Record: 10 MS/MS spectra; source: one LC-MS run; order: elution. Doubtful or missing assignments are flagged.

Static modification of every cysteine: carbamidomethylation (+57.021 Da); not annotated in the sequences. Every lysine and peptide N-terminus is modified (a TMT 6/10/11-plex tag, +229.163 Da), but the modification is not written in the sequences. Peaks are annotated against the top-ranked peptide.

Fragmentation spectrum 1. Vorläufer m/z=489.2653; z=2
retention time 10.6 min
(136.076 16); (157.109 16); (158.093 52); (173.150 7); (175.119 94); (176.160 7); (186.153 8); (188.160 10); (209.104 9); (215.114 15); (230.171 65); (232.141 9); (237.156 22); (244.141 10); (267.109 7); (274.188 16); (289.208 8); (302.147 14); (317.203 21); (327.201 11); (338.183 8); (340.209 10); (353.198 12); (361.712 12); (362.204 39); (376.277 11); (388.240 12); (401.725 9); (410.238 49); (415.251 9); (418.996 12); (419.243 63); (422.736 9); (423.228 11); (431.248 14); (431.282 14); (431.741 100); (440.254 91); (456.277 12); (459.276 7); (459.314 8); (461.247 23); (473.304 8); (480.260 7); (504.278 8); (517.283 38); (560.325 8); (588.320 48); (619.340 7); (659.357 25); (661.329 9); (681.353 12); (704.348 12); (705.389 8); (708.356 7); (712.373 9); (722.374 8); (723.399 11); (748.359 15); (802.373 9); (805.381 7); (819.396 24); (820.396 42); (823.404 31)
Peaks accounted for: y1 +R 175.119, y2 +G 232.141, y5 +AAS 461.247, y7 +AE 661.329, b1 +S 317.203, b2 +A 388.240, b3 +E 517.283, b4 +A 588.320, b5 +A 659.357, y1-H2O 157.109, y1-NH3 158.093, y2-NH3 215.114, y3-NH3 302.147, a1 289.208, a4 560.325, prec-H2O²⁺ 480.260, cleaved tag 230.171
Best hit: SAEAASGR
Probability correct: 99%
Calculated monoisotopic mass: 976.5141 Da; Source protein: MAP7 domain-containing protein 2 (Map7d2, A2AG50); Precursor neutral mass: 976.516 Da

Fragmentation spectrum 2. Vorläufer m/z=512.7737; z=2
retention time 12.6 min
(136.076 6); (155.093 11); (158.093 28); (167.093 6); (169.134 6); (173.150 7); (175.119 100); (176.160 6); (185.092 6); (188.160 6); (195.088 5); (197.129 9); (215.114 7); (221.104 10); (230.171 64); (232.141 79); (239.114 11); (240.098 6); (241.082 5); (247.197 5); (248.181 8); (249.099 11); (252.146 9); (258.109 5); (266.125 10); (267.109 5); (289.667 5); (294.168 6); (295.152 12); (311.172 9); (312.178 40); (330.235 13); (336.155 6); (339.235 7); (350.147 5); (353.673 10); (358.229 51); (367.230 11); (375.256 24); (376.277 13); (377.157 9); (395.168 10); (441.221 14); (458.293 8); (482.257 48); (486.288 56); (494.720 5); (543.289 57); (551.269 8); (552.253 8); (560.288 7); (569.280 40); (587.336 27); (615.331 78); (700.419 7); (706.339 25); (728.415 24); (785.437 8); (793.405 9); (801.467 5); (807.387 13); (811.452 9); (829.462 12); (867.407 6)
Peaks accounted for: y1 +R 175.119, y2 +G 232.141, y5 +PVD 543.289, b1 +H 367.230, b2 +D 482.257, b5 +PVD 793.405, y1-NH3 158.093, y2-NH3 215.114, a1 339.235, cleaved tag 230.171
Best hit: HDPVDGR
Probability correct: 98%
Calculated monoisotopic mass: 1023.5300 Da; Source protein: Calcium uptake protein 1, mitochondrial (Micu1, Q8VCX5); Precursor neutral mass: 1023.533 Da
Likely co-fragmented peptide: QQELTHQEHR [z=3] - y2 312.178, y3 441.221, b2 486.288, y4 569.280, b3 615.331, y5 706.339, b4 728.415, y6 807.387, b5 829.462

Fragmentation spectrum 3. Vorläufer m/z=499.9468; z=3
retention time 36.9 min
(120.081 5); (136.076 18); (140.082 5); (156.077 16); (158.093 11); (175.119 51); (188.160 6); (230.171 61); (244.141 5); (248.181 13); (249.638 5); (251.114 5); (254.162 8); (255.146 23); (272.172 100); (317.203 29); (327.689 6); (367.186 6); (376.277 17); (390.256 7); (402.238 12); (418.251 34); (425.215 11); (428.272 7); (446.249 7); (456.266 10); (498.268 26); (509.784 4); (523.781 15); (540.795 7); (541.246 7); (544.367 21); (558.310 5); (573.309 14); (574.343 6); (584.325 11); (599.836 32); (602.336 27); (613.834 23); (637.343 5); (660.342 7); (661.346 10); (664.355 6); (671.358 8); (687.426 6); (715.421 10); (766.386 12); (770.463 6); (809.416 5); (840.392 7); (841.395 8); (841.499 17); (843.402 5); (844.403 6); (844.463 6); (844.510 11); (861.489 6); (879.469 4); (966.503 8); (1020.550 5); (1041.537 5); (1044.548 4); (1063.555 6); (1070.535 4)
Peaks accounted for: y1 +R 175.119, y2 +P 272.172, y4 +PE 498.268, y4²⁺ 249.638, y5²⁺ +R 327.689, y9²⁺ 540.795, b1 +S 317.203, b2 +T 418.251, b4 +PS 602.336, b5 +L 715.421, b6 +E 844.463, b9²⁺ +RPE 613.834, y1-NH3 158.093, y2-H2O 254.162, y2-NH3 255.146, y5-NH3 637.343, y6-NH3 766.386, y7-NH3 879.469, y8-NH3 966.503, y9-NH3 1063.555, b4-H2O 584.325, a2 390.256, a4 574.343, a5 687.426, cleaved tag 230.171
Best hit: STPSLERPEPR
Probability correct: 99%
Calculated monoisotopic mass: 1496.8150 Da; Source protein: IQ motif and SEC7 domain-containing protein 1 (Iqsec1, Q8R0S2); Precursor neutral mass: 1496.819 Da

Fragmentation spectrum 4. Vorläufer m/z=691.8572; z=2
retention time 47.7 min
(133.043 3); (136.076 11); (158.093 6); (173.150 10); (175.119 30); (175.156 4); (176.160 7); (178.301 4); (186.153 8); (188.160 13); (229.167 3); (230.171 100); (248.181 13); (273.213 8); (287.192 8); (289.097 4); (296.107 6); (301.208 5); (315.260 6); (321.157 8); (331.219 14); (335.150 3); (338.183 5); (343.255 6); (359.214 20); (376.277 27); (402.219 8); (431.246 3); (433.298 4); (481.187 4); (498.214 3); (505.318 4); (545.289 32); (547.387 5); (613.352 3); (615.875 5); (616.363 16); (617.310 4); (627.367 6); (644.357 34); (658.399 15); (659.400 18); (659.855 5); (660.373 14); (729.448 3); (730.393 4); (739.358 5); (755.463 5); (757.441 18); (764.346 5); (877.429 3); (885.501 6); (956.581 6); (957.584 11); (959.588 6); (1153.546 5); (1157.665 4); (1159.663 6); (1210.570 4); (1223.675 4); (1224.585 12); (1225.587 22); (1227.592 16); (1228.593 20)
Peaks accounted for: y1 +R 175.119, y2 +Y 338.183, y3 +C 498.214, y5 +IQ 739.358, b1 +G 287.192, b3 +GS 431.246, b4 +N 545.289, b5 +V 644.357, b6 +I 757.441, b7 +Q 885.501, y1-NH3 158.093, y2-NH3 321.157, y3-NH3 481.187, a5 616.363, a6 729.448, imm(C(cam)) 133.043, imm(Y) 136.076, cleaved tag 230.171
Best hit: GGSNVIQCYR
Probability correct: 99%
Calculated monoisotopic mass: 1381.6975 Da; Source protein: Actin-binding LIM protein 3 (Ablim3, Q69ZX8); Precursor neutral mass: 1381.700 Da

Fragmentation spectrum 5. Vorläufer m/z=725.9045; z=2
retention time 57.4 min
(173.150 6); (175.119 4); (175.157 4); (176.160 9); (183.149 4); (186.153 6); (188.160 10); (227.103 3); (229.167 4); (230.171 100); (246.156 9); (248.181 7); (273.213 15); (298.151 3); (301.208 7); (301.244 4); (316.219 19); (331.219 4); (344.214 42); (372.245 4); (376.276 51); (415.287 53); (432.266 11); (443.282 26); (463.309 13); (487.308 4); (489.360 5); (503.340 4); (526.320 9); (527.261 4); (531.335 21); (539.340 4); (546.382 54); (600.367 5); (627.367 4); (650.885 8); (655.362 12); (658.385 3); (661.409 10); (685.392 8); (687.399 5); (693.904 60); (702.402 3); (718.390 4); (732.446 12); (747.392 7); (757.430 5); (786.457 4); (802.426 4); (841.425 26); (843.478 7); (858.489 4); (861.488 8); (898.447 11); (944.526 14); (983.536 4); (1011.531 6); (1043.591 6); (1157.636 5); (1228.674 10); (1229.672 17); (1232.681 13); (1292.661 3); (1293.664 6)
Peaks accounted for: y1 +K 376.276, y2 +I 489.360, y3 +G 546.382, y4 +D 661.409, y5 +A 732.446, y6 +E 861.488, b1 +N 344.214, b2 +V 443.282, y6-H2O 843.478, y7-CH4SO 944.526, y8-CH4SO 1043.591, b3-CH4SO 526.320, b4-CH4SO 655.362, b6-CH4SO 841.425, b7-CH4SO 898.447, b8-CH4SO 1011.531, a1 316.219, a2 415.287, prec-CH4SO²⁺ 693.904, cleaved tag 230.171
Best hit: NVM(ox)EADGIK
Probability correct: 99%
Calculated monoisotopic mass: 1449.7903 Da; Precursor neutral mass: 1449.794 Da
Likely co-fragmented peptide: TTVPEM(ox)EPLQDSHSK [z=3] - b2 432.266, y2 463.309, b3 531.335, y3 600.367, y4 687.399, b5 757.430, y5 802.426

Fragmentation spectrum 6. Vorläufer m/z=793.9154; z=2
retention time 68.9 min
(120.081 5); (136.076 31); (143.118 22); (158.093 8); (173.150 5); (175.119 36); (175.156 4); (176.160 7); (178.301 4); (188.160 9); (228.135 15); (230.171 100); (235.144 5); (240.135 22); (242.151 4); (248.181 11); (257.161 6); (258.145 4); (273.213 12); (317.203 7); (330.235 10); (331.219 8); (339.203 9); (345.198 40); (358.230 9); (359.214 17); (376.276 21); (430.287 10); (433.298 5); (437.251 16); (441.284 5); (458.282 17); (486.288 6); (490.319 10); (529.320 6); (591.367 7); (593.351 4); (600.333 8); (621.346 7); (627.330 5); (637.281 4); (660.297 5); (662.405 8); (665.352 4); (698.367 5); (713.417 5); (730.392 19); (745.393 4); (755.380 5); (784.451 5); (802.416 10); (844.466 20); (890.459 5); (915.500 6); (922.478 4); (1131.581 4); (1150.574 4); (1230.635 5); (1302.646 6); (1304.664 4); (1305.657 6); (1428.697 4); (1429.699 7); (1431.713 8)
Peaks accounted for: y1 +R 175.119, y3 +YV 437.251, b1 +Q 358.230, b2 +Q 486.288, b3 +N 600.333, b4 +L 713.417, b5 +A 784.451, y1-NH3 158.093, y2-NH3 257.161, a1 330.235, imm(Y) 136.076, cleaved tag 230.171
Best hit: QQNLASYDYVR via the M+1 peak
Probability correct: 80%
Competing matches: DLYTAECEK, probability 15%
Precursor neutral mass: 1585.816 Da (M+1 peak)

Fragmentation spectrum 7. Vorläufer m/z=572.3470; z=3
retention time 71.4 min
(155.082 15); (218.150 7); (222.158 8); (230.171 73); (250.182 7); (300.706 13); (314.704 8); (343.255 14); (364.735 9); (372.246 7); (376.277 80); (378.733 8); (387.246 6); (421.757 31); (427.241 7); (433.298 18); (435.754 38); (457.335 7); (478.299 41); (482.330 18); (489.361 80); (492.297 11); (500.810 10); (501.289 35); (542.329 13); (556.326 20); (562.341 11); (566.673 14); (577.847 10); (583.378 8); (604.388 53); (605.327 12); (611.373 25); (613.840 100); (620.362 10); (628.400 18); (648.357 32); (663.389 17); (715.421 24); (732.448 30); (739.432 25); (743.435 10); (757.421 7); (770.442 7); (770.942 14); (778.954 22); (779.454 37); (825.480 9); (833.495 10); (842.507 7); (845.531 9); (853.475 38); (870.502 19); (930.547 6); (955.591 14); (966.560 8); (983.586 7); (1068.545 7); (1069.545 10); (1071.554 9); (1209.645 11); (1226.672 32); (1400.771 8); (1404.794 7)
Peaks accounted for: y1 +K 376.277, y2 +I 489.361, y3 +D 604.388, y4 +Q 732.448, y5 +L 845.531, b1 +I 343.255, b2²⁺ +R 250.182, b3 +E 628.400, b3²⁺ 314.704, b4²⁺ +Q 378.733, b5 +N 870.502, b5²⁺ 435.754, b6 +L 983.586, b6²⁺ 492.297, b7²⁺ +Q 556.326, b8 +D 1226.672, b8²⁺ 613.840, y4-NH3 715.421, b2-NH3 482.330, b3-NH3 611.373, b4-NH3 739.432, b5-NH3 853.475, b5-NH3²⁺ 427.241, b6-NH3 966.560, b8-NH3 1209.645, b8-NH3²⁺ 605.327, a5 842.507, a6 955.591, prec-NH3³⁺ 566.673, cleaved tag 230.171
Best hit: IREQNLQDIK
Probability correct: 99%
Calculated monoisotopic mass: 1714.0143 Da; Source protein: Alpha-adducin (Add1, Q9QYC0); Precursor neutral mass: 1714.019 Da
Likely co-fragmented peptide: AAEFHPGLTEGK [z=3] - b2 372.246, y2 433.298, b3 501.289, y3 562.341, b4 648.357, y4 663.389, y6 833.495, y7 930.547

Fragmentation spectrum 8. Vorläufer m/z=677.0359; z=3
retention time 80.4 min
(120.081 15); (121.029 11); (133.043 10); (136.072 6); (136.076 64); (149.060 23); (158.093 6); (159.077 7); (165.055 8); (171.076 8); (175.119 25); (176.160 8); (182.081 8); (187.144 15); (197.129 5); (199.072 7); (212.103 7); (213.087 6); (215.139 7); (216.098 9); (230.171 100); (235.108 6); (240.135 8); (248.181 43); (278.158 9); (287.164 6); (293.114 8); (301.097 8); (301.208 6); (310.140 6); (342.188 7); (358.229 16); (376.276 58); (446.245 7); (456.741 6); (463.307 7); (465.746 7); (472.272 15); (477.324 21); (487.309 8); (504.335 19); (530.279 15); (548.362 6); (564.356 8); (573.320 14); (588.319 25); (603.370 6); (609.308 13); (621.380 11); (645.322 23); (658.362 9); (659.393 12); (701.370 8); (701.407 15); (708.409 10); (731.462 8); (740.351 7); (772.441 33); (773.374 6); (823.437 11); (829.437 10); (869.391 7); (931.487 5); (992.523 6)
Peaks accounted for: y1 +K 376.276, y2 +T 477.324, y3 +S 564.356, y4 +G 621.380, y5 +S 708.409, y6 +D 823.437, b1 +Q 358.229, b3 +TE 588.319, b4 +I 701.407, b5 +A 772.441, b7 +YG 992.523, y4-H2O 603.370, imm(Y) 136.076, cleaved tag 230.171
Best hit: QTEIAYGTLDSGSTK
Probability correct: 99%
Calculated monoisotopic mass: 2028.0781 Da; Precursor neutral mass: 2028.086 Da

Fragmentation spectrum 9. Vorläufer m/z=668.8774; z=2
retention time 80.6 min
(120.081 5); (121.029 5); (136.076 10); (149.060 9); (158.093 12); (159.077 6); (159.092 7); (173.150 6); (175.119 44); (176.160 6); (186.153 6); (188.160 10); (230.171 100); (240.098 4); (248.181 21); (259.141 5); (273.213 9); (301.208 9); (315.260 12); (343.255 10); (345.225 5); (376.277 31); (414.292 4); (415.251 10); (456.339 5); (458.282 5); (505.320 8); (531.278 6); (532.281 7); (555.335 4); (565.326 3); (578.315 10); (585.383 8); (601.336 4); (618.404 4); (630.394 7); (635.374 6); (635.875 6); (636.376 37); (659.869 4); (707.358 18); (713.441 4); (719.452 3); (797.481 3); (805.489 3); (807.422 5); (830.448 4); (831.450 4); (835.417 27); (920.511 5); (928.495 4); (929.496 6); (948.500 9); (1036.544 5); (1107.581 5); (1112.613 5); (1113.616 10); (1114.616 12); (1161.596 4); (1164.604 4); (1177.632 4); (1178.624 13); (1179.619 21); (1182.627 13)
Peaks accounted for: y1 +R 175.119, y5 630.394, y8 +NYE 1036.544, b1 +A 301.208, b2 +N 415.251, b3 +Y 578.315, b4 +E 707.358, b5 +Q 835.417, b6 +L 948.500, y1-NH3 158.093, y2-NH3 259.141, a1 273.213, a5 807.422, a6 920.511, prec-H2O²⁺ 659.869, imm(Y) 136.076, cleaved tag 230.171
Best hit: ANYEQLLTR
Probability correct: 99%
Calculated monoisotopic mass: 1335.7350 Da; Source protein: Keratin-like protein KRT222 (Krt222, Q8CCX5); Precursor neutral mass: 1335.740 Da

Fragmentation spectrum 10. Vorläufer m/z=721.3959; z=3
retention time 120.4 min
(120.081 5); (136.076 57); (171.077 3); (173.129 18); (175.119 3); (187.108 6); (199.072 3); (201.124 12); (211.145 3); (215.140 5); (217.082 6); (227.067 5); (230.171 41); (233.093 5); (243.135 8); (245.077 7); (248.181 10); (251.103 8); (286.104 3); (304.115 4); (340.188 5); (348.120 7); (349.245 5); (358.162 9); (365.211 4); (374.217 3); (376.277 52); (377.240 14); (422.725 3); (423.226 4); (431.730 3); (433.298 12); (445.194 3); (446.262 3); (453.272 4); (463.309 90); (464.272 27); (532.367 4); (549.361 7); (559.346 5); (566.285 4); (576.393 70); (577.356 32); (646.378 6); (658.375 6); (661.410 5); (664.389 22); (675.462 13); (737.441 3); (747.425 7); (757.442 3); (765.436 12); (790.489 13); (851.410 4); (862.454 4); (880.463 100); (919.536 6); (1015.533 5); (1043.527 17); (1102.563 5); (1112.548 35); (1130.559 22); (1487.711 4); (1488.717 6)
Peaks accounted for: y1 +K 376.277, y2 +S 463.309, y3 +L 576.393, y4 +V 675.462, y5 +D 790.489, y6 +E 919.536, b1 +F 377.240, b2 +S 464.272, b3 +I 577.356, b4 +S 664.389, b5 +T 765.436, b6 +D 880.463, b7 +Y 1043.527, b8 +S 1130.559, b11 +LED 1487.711, b2-H2O 446.262, b3-H2O 559.346, b4-H2O 646.378, b5-H2O 747.425, b6-H2O 862.454, b8-H2O 1112.548, a1 349.245, a3 549.361, a5 737.441, a7 1015.533, a8 1102.563, internal SI-CO 173.129, internal TD-H2O 199.072, internal SI 201.124, internal LE-CO 215.140, internal TD 217.082, internal ED-H2O 227.067, internal YS-H2O 233.093, internal LE 243.135, internal ED 245.077, internal YS 251.103, internal STD-H2O 286.104, internal STD 304.115, internal LED 358.162, internal SLED 445.194, imm(F) 120.081, imm(Y) 136.076, cleaved tag 230.171, b11 isotope 1488.717
Best hit: FSISTDYSLEDVLSK
Probability correct: 99%
Calculated monoisotopic mass: 2161.1560 Da; Source protein: Serine protease inhibitor A3N (Serpina3n, Q91WP6); Precursor neutral mass: 2161.166 Da

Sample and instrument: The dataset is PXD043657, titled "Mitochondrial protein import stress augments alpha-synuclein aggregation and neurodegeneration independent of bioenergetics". The origin of the sample is Mus musculus. Recorded for this sample: material: spinal cord, Triton X-100 insoluble fraction; extract: 0.5% Triton X-100 insoluble fraction. Protein cleavage by trypsin. The instrument in this experiment was Orbitrap Fusion Lumos.